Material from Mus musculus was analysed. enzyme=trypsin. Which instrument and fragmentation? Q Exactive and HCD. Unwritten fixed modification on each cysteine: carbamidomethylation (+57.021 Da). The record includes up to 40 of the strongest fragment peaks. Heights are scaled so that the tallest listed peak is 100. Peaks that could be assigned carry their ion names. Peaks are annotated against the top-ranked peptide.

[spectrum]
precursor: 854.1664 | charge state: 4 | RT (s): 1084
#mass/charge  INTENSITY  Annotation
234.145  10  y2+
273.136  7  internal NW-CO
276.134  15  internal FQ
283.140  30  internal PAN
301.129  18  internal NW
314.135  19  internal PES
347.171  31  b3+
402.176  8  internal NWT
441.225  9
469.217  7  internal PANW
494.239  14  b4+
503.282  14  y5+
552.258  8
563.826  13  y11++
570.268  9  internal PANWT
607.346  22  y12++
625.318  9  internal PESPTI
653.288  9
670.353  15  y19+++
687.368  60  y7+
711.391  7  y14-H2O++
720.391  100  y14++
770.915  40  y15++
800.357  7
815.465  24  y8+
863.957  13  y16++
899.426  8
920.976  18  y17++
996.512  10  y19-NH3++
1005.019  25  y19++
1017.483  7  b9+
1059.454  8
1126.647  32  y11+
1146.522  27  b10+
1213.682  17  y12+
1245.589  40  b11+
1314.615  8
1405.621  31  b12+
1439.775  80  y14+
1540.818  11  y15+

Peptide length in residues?
31 residues in total.

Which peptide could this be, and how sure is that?
#1 AFQFVETHGEVCPANWTPESPTIKPSPTASK [very strong]

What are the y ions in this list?
y2, y5, y7, y8, y11, y12, y14, y15, y16, y17 and y19.

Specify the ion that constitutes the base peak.
At m/z 720.391: y14++, corresponding to the last 14 residues (PESPTIKPSPTASK), charge 2+.